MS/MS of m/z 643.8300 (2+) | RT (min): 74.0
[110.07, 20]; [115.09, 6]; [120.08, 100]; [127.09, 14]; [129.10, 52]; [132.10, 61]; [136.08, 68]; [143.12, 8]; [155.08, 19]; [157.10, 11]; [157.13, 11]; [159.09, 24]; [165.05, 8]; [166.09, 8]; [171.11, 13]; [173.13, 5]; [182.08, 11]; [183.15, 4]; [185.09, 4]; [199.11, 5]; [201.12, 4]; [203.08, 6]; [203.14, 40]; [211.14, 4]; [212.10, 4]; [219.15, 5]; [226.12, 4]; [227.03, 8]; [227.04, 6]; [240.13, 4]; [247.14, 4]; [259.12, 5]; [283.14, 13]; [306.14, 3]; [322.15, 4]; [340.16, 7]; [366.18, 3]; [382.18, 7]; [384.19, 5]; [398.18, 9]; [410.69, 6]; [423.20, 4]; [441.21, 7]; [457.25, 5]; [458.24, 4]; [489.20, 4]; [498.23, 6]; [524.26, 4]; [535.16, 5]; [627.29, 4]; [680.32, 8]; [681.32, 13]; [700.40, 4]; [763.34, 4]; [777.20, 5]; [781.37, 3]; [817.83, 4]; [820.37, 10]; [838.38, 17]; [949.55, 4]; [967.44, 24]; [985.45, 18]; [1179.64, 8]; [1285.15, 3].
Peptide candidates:
* GPWGPGQTGFVAL, 0.99
Formula: C61H87N15O16
Theoretical neutral mass: 1285.6455 Da
Organism: Homo sapiens
Annotated peaks: 132.10 y(1) | 203.14 y(2) | 155.08 b(2) | 398.18 b(4) | 680.32 b(7) | 781.37 b(8) | 838.38 b(9) | 985.45 b(10) | 820.37 b(9)-H2O | 967.44 b(10)-H2O | 127.09 a(2) | 143.12 VA-CO internal | 171.11 VA internal | 212.10 GPG internal | 219.15 FV-CO internal | 247.14 FV internal | 283.14 PGQ internal | 306.14 TGF internal | 340.16 GPGQ internal | 384.19 PGQT internal | 441.21 PGQTG internal | 120.08 immonium F | 159.09 immonium W

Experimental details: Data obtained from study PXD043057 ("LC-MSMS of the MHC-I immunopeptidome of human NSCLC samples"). Species: Homo sapiens. Recorded for this sample: material: lung tumor tissue; clinical group: non-small cell lung carcinoma; extract: MHC class I immunoprecipitation (W6/32), eluted peptides. Peptides analyzed as is, no protease digest. The spectra were recorded on orbitrap.